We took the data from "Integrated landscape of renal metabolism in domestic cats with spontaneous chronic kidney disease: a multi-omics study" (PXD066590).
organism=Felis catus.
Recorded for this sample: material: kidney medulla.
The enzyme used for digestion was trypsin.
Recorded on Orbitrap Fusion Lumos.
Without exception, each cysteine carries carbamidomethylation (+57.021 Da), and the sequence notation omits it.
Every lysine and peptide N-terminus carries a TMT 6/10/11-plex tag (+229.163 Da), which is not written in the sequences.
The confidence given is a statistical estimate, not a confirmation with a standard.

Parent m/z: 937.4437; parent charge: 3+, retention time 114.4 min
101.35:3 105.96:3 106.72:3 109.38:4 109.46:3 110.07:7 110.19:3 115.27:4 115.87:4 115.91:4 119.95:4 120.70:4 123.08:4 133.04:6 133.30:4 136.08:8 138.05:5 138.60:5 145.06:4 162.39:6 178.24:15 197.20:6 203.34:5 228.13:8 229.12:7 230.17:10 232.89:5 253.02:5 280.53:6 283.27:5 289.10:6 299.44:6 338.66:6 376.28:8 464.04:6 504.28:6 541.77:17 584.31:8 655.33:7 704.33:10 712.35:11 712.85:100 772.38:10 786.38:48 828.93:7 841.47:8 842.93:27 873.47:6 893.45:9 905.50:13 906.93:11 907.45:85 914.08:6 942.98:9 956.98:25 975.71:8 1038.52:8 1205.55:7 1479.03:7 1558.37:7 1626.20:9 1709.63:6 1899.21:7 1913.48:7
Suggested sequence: HREACAQLNDFLEVYGSQGCQV
Confidence: high
Calculated mass: 2809.3115 Da
Source protein: C4a anaphylatoxin (A0ABI7YU38)
Position in protein: 1827-1848
Organism: Felis catus
Neutral mass: 2809.309 Da
Order taken from the database: H1-Q7, L8-N9, G16-V22
Ion assignments:
101.35 3 ?
105.96 3 ?
106.72 3 ?
109.38 4 ?
109.46 3 ?
110.07 7 imm. H
110.19 3 ?
115.27 4 ?
115.87 4 ?
115.91 4 ?
119.95 4 ?
120.70 4 ?
123.08 4 ?
133.04 6 imm. C(cam)
133.30 4 ?
136.08 8 imm. Y
138.05 5 ?
138.60 5 ?
145.06 4 int GS
162.39 6 ?
178.24 15 ?
197.20 6 ?
203.34 5 ?
228.13 8 y2-18
229.12 7 y2-17
230.17 10 cleaved tag
232.89 5 ?
253.02 5 ?
280.53 6 ?
283.27 5 ?
289.10 6 int CQ
299.44 6 ?
338.66 6 ?
376.28 8 ?
464.04 6 ?
504.28 6 ?
541.77 17 b7^2
584.31 8 ?
655.33 7 b9^2
704.33 10 b10-17^2
712.35 11 ?
712.85 100 b10^2
772.38 10 ?
786.38 48 b11^2
828.93 7 ?
841.47 8 ?
842.93 27 b12^2
873.47 6 ?
893.45 9 ?
905.50 13 ?
906.93 11 ?
907.45 85 b13^2
914.08 6 ?
942.98 9 ?
956.98 25 b14^2
975.71 8 ?
1038.52 8 b15^2
1205.55 7 ?
1479.03 7 ?
1558.37 7 ?
1626.20 9 ?
1709.63 6 ?
1899.21 7 ?
1913.48 7 ?